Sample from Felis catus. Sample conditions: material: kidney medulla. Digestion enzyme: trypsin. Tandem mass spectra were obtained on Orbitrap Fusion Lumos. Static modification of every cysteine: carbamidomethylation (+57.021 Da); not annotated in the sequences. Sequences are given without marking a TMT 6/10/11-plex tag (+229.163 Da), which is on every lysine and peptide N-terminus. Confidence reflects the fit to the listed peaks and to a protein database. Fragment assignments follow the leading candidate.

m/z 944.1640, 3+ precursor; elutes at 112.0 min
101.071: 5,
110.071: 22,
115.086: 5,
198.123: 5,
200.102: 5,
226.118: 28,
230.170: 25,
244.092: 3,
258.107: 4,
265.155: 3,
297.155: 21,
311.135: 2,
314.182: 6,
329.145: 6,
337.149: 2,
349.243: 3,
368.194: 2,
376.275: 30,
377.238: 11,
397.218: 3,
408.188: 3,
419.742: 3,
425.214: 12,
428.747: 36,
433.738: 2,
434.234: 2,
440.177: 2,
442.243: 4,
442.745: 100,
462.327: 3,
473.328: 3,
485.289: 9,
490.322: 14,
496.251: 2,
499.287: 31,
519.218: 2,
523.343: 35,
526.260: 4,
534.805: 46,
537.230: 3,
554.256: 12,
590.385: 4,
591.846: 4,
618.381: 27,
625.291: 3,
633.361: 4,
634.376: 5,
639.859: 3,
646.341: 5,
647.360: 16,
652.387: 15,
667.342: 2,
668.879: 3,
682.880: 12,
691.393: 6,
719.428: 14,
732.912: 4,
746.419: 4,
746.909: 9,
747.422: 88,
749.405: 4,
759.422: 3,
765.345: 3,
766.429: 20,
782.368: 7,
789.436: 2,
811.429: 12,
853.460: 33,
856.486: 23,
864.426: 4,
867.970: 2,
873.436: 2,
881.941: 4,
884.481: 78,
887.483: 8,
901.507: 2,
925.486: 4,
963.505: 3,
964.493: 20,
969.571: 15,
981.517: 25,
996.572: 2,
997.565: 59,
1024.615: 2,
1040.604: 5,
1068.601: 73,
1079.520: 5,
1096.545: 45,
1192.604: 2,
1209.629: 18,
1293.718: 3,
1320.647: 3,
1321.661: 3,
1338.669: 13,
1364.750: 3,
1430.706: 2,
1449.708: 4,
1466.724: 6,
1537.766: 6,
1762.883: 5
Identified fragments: [(376.28, "y1 +K"), (523.34, "y2 +F"), (652.39, "y3 +E"), (766.43, "y4 +N"), (853.46, "y5 +S"), (981.52, "y6 +Q"), (1096.55, "y7 +D"), (1209.63, "y8 +I"), (1338.67, "y9 +E"), (1466.72, "y10 +Q"), (1537.77, "y11 +A"), (1762.88, "y13 +PQ"), (881.94, "y13++"), (377.24, "b1 +F"), (490.32, "b2 +L"), (618.38, "b3 +Q"), (747.42, "b4 +E"), (884.48, "b5 +H"), (442.75, "b5++"), (997.57, "b6 +L"), (499.29, "b6++"), (1068.60, "b7 +A"), (534.81, "b7++"), (1293.72, "b9 +PQ"), (647.36, "b9++"), (1364.75, "b10 +A"), (682.88, "b10++"), (746.91, "b11++ +Q"), (811.43, "b12++ +E"), (867.97, "b13++ +I"), (925.49, "b14++ +D"), (634.38, "y3-H2O"), (749.41, "y4-NH3"), (963.51, "y6-H2O"), (964.49, "y6-NH3"), (1079.52, "y7-NH3"), (1192.60, "y8-NH3"), (1449.71, "y10-NH3"), (873.44, "y13-NH3++"), (433.74, "b5-H2O++"), (434.23, "b5-NH3++"), (349.24, "a1"), (462.33, "a2"), (590.39, "a3"), (719.43, "a4"), (856.49, "a5"), (969.57, "a6"), (1040.60, "a7"), (198.12, "int PQ-CO"), (200.10, "int QA"), (226.12, "int PQ"), (244.09, "int DQ"), (258.11, "int QE"), (297.16, "int APQ"), (311.14, "int AQE-H2O"), (329.15, "int AQE"), (368.19, "int APQA"), (425.21, "int PQAQ"), (554.26, "int PQAQE"), (667.34, "int PQAQEI"), (101.07, "immonium Q"), (110.07, "immonium H"), (230.17, "intact tag")]
Top candidate: FLQEHLAPQAQEIDQSNEFK
Certainty: high, 99%
Alternatives: none close
Modifications: only the fixed ones | Theoretical neutral mass: 2829.4703 Da | Precursor mass error: -0.0 ppm | Source protein: Isovaleryl-CoA dehydrogenase, mitochondrial (IVD, A0ABI7Y7Z3) | Location: 62-81 | Species: Felis catus